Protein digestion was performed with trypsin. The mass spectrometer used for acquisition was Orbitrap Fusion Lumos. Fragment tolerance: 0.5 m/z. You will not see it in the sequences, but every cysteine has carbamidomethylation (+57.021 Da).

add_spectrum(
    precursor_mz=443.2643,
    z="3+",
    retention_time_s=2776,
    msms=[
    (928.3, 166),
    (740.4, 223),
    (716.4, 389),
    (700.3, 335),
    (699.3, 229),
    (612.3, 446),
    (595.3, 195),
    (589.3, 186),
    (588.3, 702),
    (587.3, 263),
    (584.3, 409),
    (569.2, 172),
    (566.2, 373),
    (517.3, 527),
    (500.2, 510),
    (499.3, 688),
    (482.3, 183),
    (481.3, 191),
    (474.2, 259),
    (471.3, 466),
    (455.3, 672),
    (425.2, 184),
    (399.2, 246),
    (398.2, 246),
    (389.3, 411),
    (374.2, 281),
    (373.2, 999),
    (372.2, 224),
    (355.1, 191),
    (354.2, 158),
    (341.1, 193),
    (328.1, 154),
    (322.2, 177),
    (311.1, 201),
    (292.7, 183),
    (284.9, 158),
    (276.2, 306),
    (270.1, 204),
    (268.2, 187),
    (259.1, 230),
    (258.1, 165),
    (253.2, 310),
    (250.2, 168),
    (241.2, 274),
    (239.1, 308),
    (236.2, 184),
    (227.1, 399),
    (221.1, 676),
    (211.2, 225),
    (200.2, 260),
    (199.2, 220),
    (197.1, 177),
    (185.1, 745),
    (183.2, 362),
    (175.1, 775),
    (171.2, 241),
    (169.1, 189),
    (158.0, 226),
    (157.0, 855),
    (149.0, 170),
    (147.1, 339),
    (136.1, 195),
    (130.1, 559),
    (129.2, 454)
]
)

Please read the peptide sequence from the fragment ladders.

Neutral mass 1326.771 Da (precursor m/z 443.2643, 3+).

Take water plus a proton (19.018) as the start and read the y series from the C-terminus:
y1 175.1: +156.1 = R
y2 276.2: +101.1 = T
y3 389.3: +113.1 = L/I
y4 517.3: +128.0 = K/Q
y5 588.3: +71.0 = A
y6 716.4: +128.1 = K/Q
The last y ion falls 611.4 short of MH+, which corresponds to a stretch of undetermined residues

The b series goes from the N-terminus, and its starting value is a proton (1.007):
b2 270.1: +269.1 = a gap that may be L/I + R (this step gives no order)
b3 398.2: +128.1 = K/Q
b4 499.3: +101.1 = T
b5 612.3: +113.0 = L/I
b6 740.4: +128.1 = K/Q

Sequence with mass gaps: {269.1}(K/Q)TL(K/Q)A(K/Q)LTR. L stands for leucine or isoleucine, which have the same mass.

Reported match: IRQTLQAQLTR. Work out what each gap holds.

IR accounts for the 269.1 gap (calc. 269.185).
Peptide mass: 1326.773 Da (calculated).

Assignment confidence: 99%
Annotation: 157.0 [y1-H2O], 175.1 [y1], 588.3 [y5], 499.3 [b4], 517.3 [y4], 612.3 [b5], 389.3 [y3], 716.4 [y6], 253.2 [b2-NH3], 276.2 [y2], 398.2 [b3], 259.1 [y2-NH3 or y4++], 699.3 [y6-NH3], 372.2 [y3-NH3], 740.4 [b6], 270.1 [b2], 481.3 [b4-H2O], 589.3 [y5 M+1], 250.2 [b4++], 258.1 [y2-H2O]